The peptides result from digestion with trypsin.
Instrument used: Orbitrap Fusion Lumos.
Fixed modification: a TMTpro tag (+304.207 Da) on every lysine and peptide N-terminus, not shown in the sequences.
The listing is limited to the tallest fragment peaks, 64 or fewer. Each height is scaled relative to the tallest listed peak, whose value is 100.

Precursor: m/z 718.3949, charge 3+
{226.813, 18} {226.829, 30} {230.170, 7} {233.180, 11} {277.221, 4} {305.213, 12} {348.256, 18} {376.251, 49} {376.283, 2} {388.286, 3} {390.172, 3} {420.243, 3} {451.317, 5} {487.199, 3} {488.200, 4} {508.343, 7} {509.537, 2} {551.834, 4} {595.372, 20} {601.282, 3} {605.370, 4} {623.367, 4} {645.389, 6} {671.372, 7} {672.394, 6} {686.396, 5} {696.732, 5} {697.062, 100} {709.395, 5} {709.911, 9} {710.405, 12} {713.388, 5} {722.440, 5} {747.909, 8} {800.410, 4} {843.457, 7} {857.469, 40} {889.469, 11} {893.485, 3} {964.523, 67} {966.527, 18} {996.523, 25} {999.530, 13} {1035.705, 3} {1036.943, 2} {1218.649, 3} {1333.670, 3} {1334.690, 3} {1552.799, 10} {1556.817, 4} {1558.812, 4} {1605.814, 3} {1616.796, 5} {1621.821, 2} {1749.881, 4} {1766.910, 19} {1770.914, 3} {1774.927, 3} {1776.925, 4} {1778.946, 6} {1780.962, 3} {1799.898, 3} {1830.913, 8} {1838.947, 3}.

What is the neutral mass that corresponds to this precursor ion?
2152.163 Da, calculated as (m/z − 1.00728) × 3.

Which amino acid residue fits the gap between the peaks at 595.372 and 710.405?
They sit 115.033 apart, and that matches aspartate (D) (residue mass 115.027).

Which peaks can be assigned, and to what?
451.317	y1
508.343	y2
595.372	y3
710.405	y4
645.389	y6++
709.911	y7++
889.469	y10++
376.251	b1
1558.812	b8
857.469	y10-CH4SO++
671.372	b4-CH4SO
800.410	b5-CH4SO
713.388	b7-H2O++
348.256	a1
697.062	p-CH4SO+++
305.213	tag ion

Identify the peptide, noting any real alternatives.
1) APM[+15.9949]DEFKDSGK - almost certain, 98%

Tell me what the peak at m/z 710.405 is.
m/z 710.405 is assigned as y4, that is, the last 4 residues (DSGK), charge 1+.

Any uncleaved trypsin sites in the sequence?
The missed-cleavage count is 1, with no cut after K7.

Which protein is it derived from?
Acetylornithine/succinyldiaminopimelate aminotransferase (argD, Q6MRF9), residues 38 to 48.

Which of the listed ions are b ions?
b1 and b8.